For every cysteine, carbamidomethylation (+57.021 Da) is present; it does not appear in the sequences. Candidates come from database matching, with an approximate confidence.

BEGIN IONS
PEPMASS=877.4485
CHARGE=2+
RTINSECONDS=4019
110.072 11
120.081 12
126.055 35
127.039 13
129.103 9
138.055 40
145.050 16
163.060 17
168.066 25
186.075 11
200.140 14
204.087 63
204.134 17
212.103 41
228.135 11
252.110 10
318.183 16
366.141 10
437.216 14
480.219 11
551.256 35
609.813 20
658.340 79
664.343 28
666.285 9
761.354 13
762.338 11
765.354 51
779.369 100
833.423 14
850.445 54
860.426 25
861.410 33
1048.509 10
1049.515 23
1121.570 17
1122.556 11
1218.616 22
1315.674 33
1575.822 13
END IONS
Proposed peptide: NLPNPPPLWGEQTYK
Confidence: probable, 85%
Other contenders: none of these (outside chance, 15%)
Modifications: none | Intensity explained: 21% | Bonds covered: 4 of 14 | Organism: Danio rerio | Termini: one end was not made by the enzyme
Ion assignments: 129.10: y1-H2O | 200.14: a2 | 228.14: b2 | 609.81: y10++ | 658.34: y11++ | 1121.57: y9 | 1218.62: y10 | 1315.67: y11

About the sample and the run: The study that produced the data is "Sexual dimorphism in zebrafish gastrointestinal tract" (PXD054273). Sample: Danio rerio. Cleaved with trypsin. The mass spectrometer used was Q Exactive HF, with HCD as the fragmentation method.